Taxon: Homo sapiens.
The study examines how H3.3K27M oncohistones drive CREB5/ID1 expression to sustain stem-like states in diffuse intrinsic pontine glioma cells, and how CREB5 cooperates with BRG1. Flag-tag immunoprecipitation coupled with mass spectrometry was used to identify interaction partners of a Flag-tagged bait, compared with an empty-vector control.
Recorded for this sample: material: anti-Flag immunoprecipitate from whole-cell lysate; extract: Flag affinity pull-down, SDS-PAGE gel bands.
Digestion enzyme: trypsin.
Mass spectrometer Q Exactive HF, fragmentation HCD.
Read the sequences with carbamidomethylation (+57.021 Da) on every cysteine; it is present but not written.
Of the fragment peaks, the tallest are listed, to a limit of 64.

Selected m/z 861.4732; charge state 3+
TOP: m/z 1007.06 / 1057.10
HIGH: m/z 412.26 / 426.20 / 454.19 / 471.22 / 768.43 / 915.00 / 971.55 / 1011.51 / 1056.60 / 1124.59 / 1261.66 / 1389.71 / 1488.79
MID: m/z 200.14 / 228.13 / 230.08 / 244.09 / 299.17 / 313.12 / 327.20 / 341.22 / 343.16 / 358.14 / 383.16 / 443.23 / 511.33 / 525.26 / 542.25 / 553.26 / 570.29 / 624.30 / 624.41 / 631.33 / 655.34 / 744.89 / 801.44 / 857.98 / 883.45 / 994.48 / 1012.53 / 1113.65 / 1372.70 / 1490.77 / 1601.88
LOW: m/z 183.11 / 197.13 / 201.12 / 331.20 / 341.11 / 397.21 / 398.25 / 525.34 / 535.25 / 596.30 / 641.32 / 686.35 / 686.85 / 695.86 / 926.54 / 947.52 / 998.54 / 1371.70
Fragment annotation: 331.20 (y3 +PSK), 542.25 (y6 +N(-17.03)GG), 655.34 (y7 +L), 768.43 (y8 +I), 883.45 (y9 +D), 1011.51 (y10 +Q), 1124.59 (y11 +I), 1261.66 (y12 +H), 631.33 (y12^2), 1389.71 (y13 +Q), 1488.79 (y14 +V), 744.89 (y14^2), 1601.88 (y15 +I), 801.44 (y15^2), 857.98 (y16^2 +L), 915.00 (y17^2 +N), 971.55 (y18^2 +I), 1007.06 (y19^2 +A), 1056.60 (y20^2 +V), 244.09 (b3 +GAD), 358.14 (b4 +N), 471.22 (b5 +L), 570.29 (b6 +V), 641.32 (b7 +A), 994.48 (y10-NH3), 1371.70 (y13-H2O), 1372.70 (y13-NH3), 686.35 (y13-H2O^2), 686.85 (y13-NH3^2), 998.54 (y19-NH3^2), 341.11 (b4-NH3), 454.19 (b5-NH3), 553.26 (b6-NH3), 624.30 (b7-NH3), 443.23 (a5), 200.14 (int(NL-CO)), 228.13 (int(NL)), 230.08 (int(DN)), 299.17 (int(AIN)), 327.20 (int(NLV)), 341.22 (int(INL)), 343.16 (int(DNL)), 412.26 (int(AINL)), 1057.10 (y20^2 13C)
Putative peptide: GADNLVAINLIVQHIQDILN(-17.03)GGPSK (likely)
Precursor neutral mass: 2581.398 Da